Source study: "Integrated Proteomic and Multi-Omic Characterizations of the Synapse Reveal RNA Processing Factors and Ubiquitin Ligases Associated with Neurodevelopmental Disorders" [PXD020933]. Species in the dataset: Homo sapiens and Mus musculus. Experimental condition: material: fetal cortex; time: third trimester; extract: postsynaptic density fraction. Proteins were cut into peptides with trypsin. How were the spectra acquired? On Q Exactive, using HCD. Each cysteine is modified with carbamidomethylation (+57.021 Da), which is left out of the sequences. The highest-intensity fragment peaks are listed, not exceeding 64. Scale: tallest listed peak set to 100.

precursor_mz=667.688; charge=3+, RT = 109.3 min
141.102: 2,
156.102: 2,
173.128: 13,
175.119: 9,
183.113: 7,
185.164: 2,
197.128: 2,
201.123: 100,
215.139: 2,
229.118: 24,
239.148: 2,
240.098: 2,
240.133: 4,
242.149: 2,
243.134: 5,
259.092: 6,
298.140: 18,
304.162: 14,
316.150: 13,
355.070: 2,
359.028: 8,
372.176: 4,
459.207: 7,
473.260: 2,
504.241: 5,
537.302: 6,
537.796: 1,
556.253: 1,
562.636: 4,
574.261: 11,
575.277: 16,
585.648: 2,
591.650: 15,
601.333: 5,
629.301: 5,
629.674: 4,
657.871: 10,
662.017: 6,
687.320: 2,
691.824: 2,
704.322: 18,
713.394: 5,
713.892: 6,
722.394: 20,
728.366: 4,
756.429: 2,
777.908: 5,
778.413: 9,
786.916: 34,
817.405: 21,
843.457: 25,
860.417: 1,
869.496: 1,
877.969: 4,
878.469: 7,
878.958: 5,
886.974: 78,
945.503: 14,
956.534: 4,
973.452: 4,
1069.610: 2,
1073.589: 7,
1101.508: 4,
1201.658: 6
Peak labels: 175.119 (y1) | 304.162 (y2) | 504.241 (y4) | 575.277 (y5) | 704.322 (y6) | 817.405 (y7) | 945.503 (y8) | 1073.589 (y9) | 537.302 (y9^2) | 1201.658 (y10) | 601.333 (y10^2) | 657.871 (y11^2) | 722.394 (y12^2) | 786.916 (y13^2) | 843.457 (y14^2) | 562.636 (y14^3) | 886.974 (y15^2) | 591.650 (y15^3) | 229.118 (b2) | 316.150 (b3) | 687.320 (b6) | 713.892 (b12^2) | 713.394 (y12-H2O^2) | 777.908 (y13-H2O^2) | 877.969 (y15-H2O^2) | 298.140 (b3-H2O) | 201.123 (a2) | 662.017 (precursor-NH3^3) | 215.139 (internal-LE-CO) | 242.149 (internal-IQ) | 243.134 (internal-LE) | 259.092 (internal-EE) | 372.176 (internal-LEE) | 459.207 (internal-SLEE) | 778.413 (y13-H2O^2 M+1) | 878.469 (y15-H2O^2 M+1)
Peptide candidates:
#1 DLSLEEIQKKLEAAEER - near certain, 99%
Mods: none
Share of listed intensity explained: 84%
Bond coverage: 14 of 16
Observed mass: 2000.042 Da
Likely co-fragmented peptide: HSSVYPTQEELEAVQNMVSHTER (4+, m/z 668.57): 574.261 (b5) | 629.301 (y5) | 728.366 (y6) | 973.452 (y8) | 1101.508 (y9)